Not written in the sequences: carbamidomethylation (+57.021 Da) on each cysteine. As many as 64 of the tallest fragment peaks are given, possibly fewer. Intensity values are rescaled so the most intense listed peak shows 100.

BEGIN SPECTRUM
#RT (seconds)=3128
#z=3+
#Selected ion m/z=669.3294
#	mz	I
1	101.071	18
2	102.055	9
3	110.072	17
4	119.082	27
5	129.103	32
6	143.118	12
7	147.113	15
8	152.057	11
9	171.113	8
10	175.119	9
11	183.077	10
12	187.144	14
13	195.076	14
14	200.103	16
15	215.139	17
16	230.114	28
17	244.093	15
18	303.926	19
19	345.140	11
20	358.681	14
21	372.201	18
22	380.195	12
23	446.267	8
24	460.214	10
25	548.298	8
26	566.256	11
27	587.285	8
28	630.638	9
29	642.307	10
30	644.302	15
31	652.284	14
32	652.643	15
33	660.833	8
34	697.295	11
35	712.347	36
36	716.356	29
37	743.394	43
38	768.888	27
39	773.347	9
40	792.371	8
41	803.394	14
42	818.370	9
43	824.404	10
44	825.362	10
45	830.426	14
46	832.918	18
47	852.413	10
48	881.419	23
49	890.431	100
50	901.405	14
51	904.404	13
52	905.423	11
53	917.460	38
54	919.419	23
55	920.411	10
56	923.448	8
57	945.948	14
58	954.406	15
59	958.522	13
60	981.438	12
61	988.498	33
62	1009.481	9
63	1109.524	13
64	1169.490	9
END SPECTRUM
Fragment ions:
- y1 +K, 147.11
- y4 +VAE, 446.27
- y7 +PAE, 743.39
- y7++, 372.20
- y8 +S, 830.43
- y9 +S, 917.46
- y10 +A, 988.50
- b8, 919.42
- b8++, 460.21
- y1-H2O, 129.10
- b5-H2O, 587.29
- b6-H2O, 644.30
- b7-H2O, 773.35
- b8-H2O, 901.41
- a1, 102.06
- Q immonium, 101.07
Top hit: EFKEAGEQVASSPAEVAEK, probable, 90%
Modifications: none
Molecular formula: C86H136N22O33
Cleavages seen: 7 of 18
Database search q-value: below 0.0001
Protein match: 3-hydroxyisobutyrate dehydrogenase, mitochondrial (Hibadh, Q99L13)
Species: Mus musculus
Observed mass: 2004.966 Da
Residues the ladder does not order: E1-Q8, P13-E15, V16-E18
Likely interfering peptide: TQDQISNIKYHEEFEK (3+, m/z 670.33): b2 230.11, b3 345.14, y6 818.37, y7 981.44, y8 1109.52

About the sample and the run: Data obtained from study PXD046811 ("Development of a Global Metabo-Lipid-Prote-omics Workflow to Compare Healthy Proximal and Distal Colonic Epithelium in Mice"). The analysed material came from Mus musculus. Experimental condition: genotype: wild type; health: healthy. The digest was prepared with trypsin. Fragmentation by HCD; spectra measured on Q Exactive HF-X.